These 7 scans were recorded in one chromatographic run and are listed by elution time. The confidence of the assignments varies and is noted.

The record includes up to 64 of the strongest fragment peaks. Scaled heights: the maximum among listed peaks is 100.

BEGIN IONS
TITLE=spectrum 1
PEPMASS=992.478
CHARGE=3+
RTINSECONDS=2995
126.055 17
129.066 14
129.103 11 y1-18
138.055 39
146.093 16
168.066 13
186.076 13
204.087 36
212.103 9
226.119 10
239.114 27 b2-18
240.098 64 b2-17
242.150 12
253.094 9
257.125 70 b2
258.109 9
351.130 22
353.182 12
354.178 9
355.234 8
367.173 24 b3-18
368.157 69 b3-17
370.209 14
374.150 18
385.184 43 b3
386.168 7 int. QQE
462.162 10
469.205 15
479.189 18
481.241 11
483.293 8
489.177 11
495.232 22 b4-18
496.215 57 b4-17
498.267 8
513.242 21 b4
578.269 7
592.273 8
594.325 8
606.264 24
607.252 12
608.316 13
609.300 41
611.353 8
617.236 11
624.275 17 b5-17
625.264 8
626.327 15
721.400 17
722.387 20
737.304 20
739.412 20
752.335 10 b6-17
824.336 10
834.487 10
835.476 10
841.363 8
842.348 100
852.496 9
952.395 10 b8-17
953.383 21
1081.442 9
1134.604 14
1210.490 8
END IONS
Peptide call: QQQQQQEAWLSSTSLQTAFQANHSTK (confidence 0.60)

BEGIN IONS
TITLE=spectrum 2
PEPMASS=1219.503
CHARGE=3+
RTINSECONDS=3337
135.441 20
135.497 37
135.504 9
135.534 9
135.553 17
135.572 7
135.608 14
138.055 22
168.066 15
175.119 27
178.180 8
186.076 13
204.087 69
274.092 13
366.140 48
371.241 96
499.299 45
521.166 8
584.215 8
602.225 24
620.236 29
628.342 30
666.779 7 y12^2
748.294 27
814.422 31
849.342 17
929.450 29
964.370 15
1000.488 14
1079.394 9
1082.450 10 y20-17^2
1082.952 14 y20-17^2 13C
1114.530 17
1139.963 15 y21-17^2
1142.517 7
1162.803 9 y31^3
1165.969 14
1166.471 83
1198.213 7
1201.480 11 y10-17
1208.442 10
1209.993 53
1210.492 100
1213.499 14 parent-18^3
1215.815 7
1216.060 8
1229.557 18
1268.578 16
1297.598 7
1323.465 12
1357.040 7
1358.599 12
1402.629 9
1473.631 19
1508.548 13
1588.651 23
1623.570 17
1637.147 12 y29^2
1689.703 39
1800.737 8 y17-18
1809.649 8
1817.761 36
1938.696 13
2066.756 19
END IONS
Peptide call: AVNVSEESEWTEN[Deamidated]SFQGGQEDGGDDKETHGEC[Carbamidomethyl]K (confidence 0.15); AVNVSEESEWTENSFQGGQ[Deamidated]EDGGDDKETHGEC[Carbamidomethyl]K (confidence 0.05); AVNVSEESEWTENSFQ[Deamidated]GGQEDGGDDKETHGEC[Carbamidomethyl]K (confidence 0.05); AVN[Deamidated]VSEESEWTENSFQGGQEDGGDDKETHGEC[Carbamidomethyl]K (confidence 0.05)

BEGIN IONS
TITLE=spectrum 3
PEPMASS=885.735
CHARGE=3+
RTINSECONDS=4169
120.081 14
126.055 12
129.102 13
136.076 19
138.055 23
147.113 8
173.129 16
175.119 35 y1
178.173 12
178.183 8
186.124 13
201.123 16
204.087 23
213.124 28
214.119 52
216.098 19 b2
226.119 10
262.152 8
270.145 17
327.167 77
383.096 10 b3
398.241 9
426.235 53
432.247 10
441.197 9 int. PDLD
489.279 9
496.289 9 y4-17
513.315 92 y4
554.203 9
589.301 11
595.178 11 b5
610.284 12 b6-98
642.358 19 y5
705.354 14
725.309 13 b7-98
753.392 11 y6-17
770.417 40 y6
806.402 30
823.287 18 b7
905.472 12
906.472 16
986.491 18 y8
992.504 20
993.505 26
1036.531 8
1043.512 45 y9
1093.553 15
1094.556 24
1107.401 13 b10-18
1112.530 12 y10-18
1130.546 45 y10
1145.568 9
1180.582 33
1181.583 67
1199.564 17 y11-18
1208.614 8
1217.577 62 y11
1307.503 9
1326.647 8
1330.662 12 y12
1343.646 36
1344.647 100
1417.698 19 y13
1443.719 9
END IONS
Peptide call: TNS[Phospho]PDLDSQSLSLSSGTDQEPLQR (confidence 0.98)

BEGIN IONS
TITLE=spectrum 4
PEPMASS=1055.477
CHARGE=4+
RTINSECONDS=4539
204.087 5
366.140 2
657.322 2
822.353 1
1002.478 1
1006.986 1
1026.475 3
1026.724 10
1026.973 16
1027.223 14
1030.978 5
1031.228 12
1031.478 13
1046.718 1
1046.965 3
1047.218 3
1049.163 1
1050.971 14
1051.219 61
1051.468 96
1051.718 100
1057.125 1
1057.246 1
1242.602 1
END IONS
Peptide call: unassigned

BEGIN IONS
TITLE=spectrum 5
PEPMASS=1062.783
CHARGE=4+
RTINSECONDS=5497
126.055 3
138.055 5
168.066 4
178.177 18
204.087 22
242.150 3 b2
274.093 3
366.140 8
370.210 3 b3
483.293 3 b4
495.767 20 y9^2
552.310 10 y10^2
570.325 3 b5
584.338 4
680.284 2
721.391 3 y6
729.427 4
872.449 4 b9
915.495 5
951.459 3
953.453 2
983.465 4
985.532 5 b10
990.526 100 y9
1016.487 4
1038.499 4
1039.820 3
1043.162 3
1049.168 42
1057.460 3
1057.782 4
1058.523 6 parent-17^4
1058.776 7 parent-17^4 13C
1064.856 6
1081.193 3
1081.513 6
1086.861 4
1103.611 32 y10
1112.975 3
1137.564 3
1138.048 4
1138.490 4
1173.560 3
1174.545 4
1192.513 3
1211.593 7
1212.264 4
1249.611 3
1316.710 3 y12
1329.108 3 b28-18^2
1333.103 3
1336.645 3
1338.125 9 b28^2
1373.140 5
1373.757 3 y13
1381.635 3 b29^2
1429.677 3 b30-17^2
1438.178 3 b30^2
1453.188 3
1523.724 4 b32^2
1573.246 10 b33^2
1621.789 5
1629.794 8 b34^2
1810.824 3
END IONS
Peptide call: LQQLSGSSAISSSDLFGNMDGAHGGGTVSLGNVLPTADIAQFK (confidence 0.90)

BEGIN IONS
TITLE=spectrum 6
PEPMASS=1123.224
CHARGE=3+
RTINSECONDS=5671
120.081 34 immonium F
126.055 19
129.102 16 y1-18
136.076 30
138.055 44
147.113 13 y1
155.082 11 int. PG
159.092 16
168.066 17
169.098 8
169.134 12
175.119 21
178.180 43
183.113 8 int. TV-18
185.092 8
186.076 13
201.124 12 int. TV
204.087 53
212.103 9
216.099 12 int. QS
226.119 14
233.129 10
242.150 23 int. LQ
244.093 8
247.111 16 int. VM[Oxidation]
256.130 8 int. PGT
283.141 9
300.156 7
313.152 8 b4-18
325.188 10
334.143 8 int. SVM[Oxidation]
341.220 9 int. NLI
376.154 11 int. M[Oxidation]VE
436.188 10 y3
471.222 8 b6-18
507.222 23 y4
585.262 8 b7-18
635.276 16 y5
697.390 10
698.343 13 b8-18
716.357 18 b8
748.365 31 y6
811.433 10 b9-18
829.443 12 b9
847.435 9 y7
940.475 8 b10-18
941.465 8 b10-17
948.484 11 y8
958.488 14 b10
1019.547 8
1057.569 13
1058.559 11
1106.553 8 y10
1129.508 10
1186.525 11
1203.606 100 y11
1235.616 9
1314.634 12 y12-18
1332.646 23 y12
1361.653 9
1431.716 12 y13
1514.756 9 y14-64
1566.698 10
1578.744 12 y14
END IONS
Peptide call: TGTAASNLIEVFVDGQSVM[Oxidation]VEPGTTVLQAC[Carbamidomethyl]EK (confidence 0.99)

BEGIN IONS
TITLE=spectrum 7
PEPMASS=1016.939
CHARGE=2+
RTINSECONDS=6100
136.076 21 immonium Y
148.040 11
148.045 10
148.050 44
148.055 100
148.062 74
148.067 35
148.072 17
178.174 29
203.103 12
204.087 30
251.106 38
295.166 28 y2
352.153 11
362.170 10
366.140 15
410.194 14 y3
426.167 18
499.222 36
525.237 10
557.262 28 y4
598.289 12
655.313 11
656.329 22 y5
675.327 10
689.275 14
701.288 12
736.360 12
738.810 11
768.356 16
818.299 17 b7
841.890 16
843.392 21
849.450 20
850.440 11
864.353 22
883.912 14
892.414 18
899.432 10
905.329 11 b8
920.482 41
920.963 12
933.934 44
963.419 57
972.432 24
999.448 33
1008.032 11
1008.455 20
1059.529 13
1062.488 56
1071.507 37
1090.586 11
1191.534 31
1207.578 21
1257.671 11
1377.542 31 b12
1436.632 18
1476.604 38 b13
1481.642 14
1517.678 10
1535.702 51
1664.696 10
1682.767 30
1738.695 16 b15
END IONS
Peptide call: EMQENDASMQNVVFDYL (confidence 0.90)

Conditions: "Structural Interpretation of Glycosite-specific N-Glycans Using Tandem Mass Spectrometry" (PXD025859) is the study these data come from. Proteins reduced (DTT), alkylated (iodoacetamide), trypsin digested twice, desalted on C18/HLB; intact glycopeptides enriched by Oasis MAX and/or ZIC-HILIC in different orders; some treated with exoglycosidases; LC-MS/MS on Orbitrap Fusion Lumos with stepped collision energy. Sample details: organism: Mus musculus; material: brain; treatment: untreated; extract: MAX glycopeptide enrichment. Enzymatic digestion was performed using trypsin. Fragmentation was carried out by HCD, with Orbitrap Fusion Lumos as the instrument.